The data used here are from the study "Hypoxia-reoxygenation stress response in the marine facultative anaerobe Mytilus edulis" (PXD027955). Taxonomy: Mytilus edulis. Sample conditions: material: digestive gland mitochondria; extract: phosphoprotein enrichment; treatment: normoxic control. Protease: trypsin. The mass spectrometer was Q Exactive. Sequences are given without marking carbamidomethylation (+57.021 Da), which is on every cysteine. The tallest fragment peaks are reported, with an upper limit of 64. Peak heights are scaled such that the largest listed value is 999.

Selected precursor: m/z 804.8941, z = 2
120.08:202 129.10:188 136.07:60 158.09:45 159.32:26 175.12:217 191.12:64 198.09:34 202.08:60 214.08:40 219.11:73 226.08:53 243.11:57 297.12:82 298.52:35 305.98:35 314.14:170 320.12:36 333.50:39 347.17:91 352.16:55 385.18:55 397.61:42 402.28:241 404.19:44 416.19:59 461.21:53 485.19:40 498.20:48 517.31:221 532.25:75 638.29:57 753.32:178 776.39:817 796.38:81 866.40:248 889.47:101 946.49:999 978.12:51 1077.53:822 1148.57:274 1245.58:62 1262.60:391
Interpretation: FAQNAMGIGSDDKVR (0.99)
Modified residues: none
Elemental formula: C67H109N21O23S
Theoretical neutral mass: 1607.7726 Da
Bond coverage: 10 of 14
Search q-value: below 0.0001
Protein match: EPN (MEDL_1906, A0A8S3PRM5)
Position in protein: 151-165
Observed mass: 1607.774 Da
Residues whose order the peaks leave open: F1-A2, G9-D11, K13-V14
Fragment assignments:
120.08,F immonium
158.09,y1-NH3
175.12,y1
191.12,a2
219.11,b2
243.11,int(QN)
314.14,int(AQN)
347.17,b3
385.18,int(AQNA)
402.28,y3
461.21,b4
517.31,y4
532.25,b5
776.39,y7
796.38,precursor-NH3++
889.47,y8
946.49,y9
1077.53,y10
1148.57,y11
1245.58,y12-NH3
1262.60,y12